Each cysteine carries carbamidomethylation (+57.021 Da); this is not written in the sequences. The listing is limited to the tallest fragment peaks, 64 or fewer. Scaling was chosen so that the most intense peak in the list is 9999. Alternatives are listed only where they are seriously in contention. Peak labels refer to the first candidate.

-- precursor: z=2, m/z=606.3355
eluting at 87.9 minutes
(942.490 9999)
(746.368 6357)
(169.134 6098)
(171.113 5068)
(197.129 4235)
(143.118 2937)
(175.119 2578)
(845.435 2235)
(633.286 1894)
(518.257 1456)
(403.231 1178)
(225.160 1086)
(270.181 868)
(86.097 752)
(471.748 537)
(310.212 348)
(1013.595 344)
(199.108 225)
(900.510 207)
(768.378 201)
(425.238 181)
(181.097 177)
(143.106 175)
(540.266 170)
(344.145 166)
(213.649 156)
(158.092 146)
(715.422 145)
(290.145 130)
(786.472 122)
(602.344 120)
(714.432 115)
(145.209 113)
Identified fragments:
175.119  y1 +R
290.145  y2 +D
403.231  y3 +L
518.257  y4 +D
633.286  y5 +D
746.368  y6 +L
845.435  y7 +V
942.490  y8 +P
471.748  y8++
171.113  b2 +GL
270.181  b3 +V
158.092  y1-NH3
143.118  a2
169.134  internal VP-CO
197.129  internal VP
310.212  internal LVP
344.145  internal LDD
425.238  internal PVLD
540.266  internal PVLDD
86.097  Imm-L/I
Best match: GLVPVLDDLDR
ID confidence: 99%
Next best: n/a
Modified residues: none; Elemental formula: C53H90N14O18; Calculated mass: 1210.6558 Da; Precursor mass error: +0.6 ppm; Intensity explained: 94%; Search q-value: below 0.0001; Order taken from the database: G1-L2

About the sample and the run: The sample was prepared from Microbacterium sp. Sample conditions: strain: HG3. Protease used: trypsin. The instrument used was Q Exactive HF.